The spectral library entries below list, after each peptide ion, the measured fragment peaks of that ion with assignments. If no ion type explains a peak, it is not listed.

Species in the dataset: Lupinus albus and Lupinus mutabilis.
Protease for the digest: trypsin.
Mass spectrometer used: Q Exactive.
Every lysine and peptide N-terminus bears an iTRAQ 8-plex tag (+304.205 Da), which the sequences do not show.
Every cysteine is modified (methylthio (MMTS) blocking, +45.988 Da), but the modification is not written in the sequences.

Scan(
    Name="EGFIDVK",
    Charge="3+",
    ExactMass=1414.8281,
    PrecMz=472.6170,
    mz=np.array([229.119, 305.212, 434.254, 451.317, 491.275, 550.386, 610.349, 638.344, 665.412, 751.430, 866.453]),
    RelativeIntensity=np.array([112, 137, 327, 1000, 529, 211, 341, 670, 277, 67, 306]),
    assignment=["ID internal", "cleaved tag", "b1", "y1", "b2", "y2", "a3", "b3", "y3", "b4", "b5"]
)
Certainty: 99%

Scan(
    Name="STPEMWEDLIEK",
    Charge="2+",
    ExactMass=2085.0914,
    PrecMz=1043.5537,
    mz=np.array([305.212, 392.242, 451.317, 475.273, 493.292, 580.362, 719.385, 850.430, 1280.586, 1593.811]),
    RelativeIntensity=np.array([414, 438, 1000, 259, 518, 255, 223, 268, 328, 477]),
    assignment=["cleaved tag", "b1", "y1", "b2-H2O", "b2", "y2", "b4", "b5", "b8", "y10"]
)
Certainty: 99%

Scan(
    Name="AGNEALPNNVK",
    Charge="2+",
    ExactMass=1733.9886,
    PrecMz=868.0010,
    mz=np.array([305.212, 376.249, 451.318, 547.312, 676.353, 747.392, 858.985, 860.478, 875.523, 1185.616, 1284.679]),
    RelativeIntensity=np.array([238, 325, 621, 125, 262, 511, 415, 1000, 658, 121, 175]),
    assignment=["cleaved tag", "b1", "y1", "b3", "b4", "b5", "prec-H2O^2+", "b6", "y5", "b9", "b10"]
)
Certainty: 99%

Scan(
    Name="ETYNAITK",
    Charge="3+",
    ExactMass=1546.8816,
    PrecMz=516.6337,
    mz=np.array([136.078, 305.213, 434.255, 451.317, 535.303, 552.367, 665.449, 698.367, 812.409, 883.445]),
    RelativeIntensity=np.array([657, 288, 215, 1000, 341, 712, 131, 249, 398, 376]),
    assignment=["immonium Y", "cleaved tag", "b1", "y1", "b2", "y2", "y3", "b3", "b4", "b5"]
)
Certainty: 99%

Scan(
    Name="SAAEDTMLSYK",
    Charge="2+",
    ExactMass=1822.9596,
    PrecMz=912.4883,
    mz=np.array([305.213, 392.244, 451.318, 463.282, 534.318, 614.380, 663.361, 701.412, 778.386, 879.439, 903.480, 1010.469, 1046.585, 1123.557, 1192.579, 1210.582]),
    RelativeIntensity=np.array([514, 488, 1000, 348, 311, 344, 306, 427, 644, 336, 432, 405, 260, 319, 260, 176]),
    assignment=["cleaved tag", "b1", "y1", "b2", "b3", "y2", "b4", "y3", "b5", "b6", "prec-H2O^2+", "b7", "y6", "b8", "b9-H2O", "b9"]
)
Certainty: 99%